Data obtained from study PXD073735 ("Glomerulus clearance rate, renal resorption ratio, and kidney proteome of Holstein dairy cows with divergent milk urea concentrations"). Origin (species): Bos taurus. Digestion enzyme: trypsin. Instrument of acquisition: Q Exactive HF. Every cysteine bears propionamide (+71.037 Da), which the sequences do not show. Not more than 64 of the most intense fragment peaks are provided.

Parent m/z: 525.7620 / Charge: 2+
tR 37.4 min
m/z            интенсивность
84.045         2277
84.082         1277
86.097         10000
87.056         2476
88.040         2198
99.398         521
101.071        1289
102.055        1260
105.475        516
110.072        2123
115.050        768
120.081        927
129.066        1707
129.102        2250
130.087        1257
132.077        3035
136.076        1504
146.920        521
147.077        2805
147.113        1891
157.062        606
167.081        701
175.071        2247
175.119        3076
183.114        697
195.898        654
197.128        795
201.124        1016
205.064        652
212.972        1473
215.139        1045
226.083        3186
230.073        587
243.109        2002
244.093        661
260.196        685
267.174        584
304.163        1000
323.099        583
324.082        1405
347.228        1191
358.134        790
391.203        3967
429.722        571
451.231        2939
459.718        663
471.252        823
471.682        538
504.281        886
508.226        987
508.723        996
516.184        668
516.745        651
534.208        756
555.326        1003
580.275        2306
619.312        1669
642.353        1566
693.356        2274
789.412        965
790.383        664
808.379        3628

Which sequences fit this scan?
SSSGLDLPM(+15.99)K
Posterior probability: 0.99

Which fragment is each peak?
84.082 immonium K-NH3, 86.097 immonium L/I, 88.040 immonium D, 129.102 y1-H2O+, 130.087 y1-NH3+, 147.077 a2+, 147.113 y1+, 157.062 b2-H2O+, 175.071 b2+, 244.093 b3-H2O+, 391.203 y3+, 429.722 y8-H2O++, 504.281 y4+, 619.312 y5+, 789.412 y7+
Likely interfering peptide: NQDLEFER [z=2] - 175.119 y1+, 243.109 b2+, 304.163 y2+, 358.134 b3+, 451.231 y3+, 580.275 y4+, 693.356 y5+, 808.379 y6+